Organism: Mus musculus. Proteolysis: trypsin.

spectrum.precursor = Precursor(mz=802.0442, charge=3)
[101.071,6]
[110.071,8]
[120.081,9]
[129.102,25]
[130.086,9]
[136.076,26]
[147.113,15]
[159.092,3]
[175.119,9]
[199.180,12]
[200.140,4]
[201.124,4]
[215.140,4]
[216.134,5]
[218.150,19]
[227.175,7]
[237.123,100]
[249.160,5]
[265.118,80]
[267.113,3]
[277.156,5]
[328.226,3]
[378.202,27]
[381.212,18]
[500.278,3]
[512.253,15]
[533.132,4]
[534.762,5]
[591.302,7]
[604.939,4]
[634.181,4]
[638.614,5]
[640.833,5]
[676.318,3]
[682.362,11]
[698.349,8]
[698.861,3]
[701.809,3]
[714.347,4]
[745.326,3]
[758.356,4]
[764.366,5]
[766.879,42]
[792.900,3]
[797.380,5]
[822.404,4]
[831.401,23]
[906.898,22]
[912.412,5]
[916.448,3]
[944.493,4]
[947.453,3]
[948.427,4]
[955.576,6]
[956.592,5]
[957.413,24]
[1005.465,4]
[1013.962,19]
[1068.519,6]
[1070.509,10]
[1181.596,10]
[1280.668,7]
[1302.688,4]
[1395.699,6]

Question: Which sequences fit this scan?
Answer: TYILTC[Trioxidation]EHDVLRDDGIMYAK, probable

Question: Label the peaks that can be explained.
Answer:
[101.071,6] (?)
[110.071,8] (imm(H))
[120.081,9] (?)
[129.102,25] (y1-H2O)
[130.086,9] (y1-NH3)
[136.076,26] (imm(Y))
[147.113,15] (y1)
[159.092,3] (?)
[175.119,9] (?)
[199.180,12] (internal-IL-CO)
[200.140,4] (y2-H2O)
[201.124,4] (y2-NH3)
[215.140,4] (internal-LT)
[216.134,5] (?)
[218.150,19] (y2)
[227.175,7] (internal-IL)
[237.123,100] (a2)
[249.160,5] (internal-YI-CO)
[265.118,80] (b2)
[267.113,3] (?)
[277.156,5] (internal-YI)
[328.226,3] (?)
[378.202,27] (b3)
[381.212,18] (y3)
[500.278,3] (?)
[512.253,15] (y4)
[533.132,4] (internal-C[Trioxidation]EHD)
[534.762,5] (y9^2)
[591.302,7] (y10^2)
[604.939,4] (?)
[634.181,4] (?)
[638.614,5] (?)
[640.833,5] (y11^2)
[676.318,3] (?)
[682.362,11] (y6)
[698.349,8] (y12^2)
[698.861,3] (?)
[701.809,3] (?)
[714.347,4] (?)
[745.326,3] (?)
[758.356,4] (?)
[764.366,5] (?)
[766.879,42] (y13^2)
[792.900,3] (?)
[797.380,5] (y7)
[822.404,4] (?)
[831.401,23] (y14^2)
[906.898,22] (y15^2)
[912.412,5] (y8)
[916.448,3] (?)
[944.493,4] (?)
[947.453,3] (?)
[948.427,4] (?)
[955.576,6] (?)
[956.592,5] (?)
[957.413,24] (y16^2)
[1005.465,4] (?)
[1013.962,19] (y17^2)
[1068.519,6] (y9)
[1070.509,10] (y18^2)
[1181.596,10] (y10)
[1280.668,7] (y11)
[1302.688,4] (?)
[1395.699,6] (y12)